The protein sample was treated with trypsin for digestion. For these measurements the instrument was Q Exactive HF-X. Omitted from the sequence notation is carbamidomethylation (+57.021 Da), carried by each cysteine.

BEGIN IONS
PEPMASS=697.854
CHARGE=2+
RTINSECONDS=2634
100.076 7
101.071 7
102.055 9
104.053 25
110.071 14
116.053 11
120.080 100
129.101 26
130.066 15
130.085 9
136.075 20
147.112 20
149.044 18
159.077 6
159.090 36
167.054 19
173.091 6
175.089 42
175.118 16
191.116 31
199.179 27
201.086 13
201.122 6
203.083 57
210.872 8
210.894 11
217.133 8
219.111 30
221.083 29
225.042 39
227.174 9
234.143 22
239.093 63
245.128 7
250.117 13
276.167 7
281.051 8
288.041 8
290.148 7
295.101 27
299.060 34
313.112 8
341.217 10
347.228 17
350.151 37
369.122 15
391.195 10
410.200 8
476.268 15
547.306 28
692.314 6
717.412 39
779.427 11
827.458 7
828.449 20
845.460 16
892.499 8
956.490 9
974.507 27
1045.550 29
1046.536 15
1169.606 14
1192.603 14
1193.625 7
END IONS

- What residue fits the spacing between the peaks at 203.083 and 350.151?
  The separation is 147.068, consistent with phenylalanine (F) at residue mass 147.068.

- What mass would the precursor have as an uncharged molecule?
  From (m/z − 1.00728) × 2 we get 1393.693 Da.

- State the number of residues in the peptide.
  The peptide has 13 residues.

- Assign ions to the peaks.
  147.112 (y1), 234.143 (y2), 347.228 (y3), 476.268 (y4), 547.306 (y5), 717.412 (y7), 845.460 (y8), 974.507 (y9), 1045.550 (y10), 1192.603 (y11), 203.083 (b2), 350.151 (b3), 129.101 (y1-H2O), 130.085 (y1-NH3), 827.458 (y8-H2O), 828.449 (y8-NH3), 956.490 (y9-H2O), 175.089 (a2), 173.091 (internal-AE-CO), 191.116 (internal-AF-CO), 201.086 (internal-AE), 201.122 (internal-LS), 219.111 (internal-AF), 290.148 (internal-AFA), 101.071 (Imm-Q), 102.055 (Imm-E), 104.053 (Imm-M), 120.080 (Imm-F)

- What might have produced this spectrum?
  MAFAEQGIAELSK
Match confidence: 0.99

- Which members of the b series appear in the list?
  b2 and b3.

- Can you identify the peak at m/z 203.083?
  The peak at m/z 203.083 is b2: the first 2 residues (MA), charge 1+.

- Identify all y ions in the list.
  y1, y2, y3, y4, y5, y7, y8, y9, y10 and y11.